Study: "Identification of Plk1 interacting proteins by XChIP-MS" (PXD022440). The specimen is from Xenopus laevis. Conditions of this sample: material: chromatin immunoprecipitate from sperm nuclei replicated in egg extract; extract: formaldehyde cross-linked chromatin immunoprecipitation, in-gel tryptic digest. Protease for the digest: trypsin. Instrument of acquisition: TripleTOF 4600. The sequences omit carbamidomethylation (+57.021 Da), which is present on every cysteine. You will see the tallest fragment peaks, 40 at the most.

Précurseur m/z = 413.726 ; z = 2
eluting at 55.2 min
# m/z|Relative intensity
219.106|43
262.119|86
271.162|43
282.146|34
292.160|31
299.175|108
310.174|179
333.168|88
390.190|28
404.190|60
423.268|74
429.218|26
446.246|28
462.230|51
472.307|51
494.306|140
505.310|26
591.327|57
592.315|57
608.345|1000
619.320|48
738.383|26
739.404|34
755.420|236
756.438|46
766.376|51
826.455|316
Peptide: AFNALYK [confident]
Formula: C40H59N9O10; Theoretical neutral mass: 825.4385 Da; Intensity explained: 75%; Bonds covered: 5 of 6; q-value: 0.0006
Annotated peaks:
299.175	internal NAL
310.174	y_2
404.190	b_4
423.268	y_3
446.246	internal FNAL
494.306	y_4
591.327	y_5-NH3
608.345	y_5
738.383	y_6-NH3
755.420	y_6
826.455	p